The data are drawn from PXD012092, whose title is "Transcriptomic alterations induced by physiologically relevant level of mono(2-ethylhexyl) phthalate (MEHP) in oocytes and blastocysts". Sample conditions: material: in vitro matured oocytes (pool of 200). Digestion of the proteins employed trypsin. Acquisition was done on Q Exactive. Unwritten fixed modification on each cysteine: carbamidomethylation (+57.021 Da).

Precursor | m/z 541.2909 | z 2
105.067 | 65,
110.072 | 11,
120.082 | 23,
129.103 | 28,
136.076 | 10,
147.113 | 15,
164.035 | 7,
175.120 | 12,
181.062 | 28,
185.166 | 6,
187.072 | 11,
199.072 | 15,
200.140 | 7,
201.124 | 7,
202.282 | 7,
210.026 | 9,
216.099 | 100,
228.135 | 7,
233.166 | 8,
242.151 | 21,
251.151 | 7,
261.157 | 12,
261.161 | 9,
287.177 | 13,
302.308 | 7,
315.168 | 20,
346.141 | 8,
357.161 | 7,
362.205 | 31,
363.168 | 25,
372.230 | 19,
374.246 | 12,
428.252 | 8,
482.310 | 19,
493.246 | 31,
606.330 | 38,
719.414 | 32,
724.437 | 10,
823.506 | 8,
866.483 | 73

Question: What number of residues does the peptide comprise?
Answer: Residue count: 9.

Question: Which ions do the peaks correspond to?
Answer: 120.082 is imm. F; 129.103 is y_1-18; 147.113 is y_1; 199.072 is b_2-17; 216.099 is b_2; 233.166 is int. FL-28; 261.157 is y_2; 261.161 is int. FL; 346.141 is b_3-17; 362.205 is y_3; 363.168 is b_3; 374.246 is int. FLL; 493.246 is y_4; 606.330 is y_5; 719.414 is y_6; 866.483 is y_7

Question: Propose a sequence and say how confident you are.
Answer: SQFLLMTNK
Chance of being right: 99%

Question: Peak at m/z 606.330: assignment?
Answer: m/z 606.330 = y_5; the last 5 residues (LMTNK), charge 1+.

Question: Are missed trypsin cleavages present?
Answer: Missed sites: 0.

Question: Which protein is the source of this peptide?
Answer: Poly(A)-specific ribonuclease PNLDC1 (PNLDC1, F1MX01), residues 465 to 473.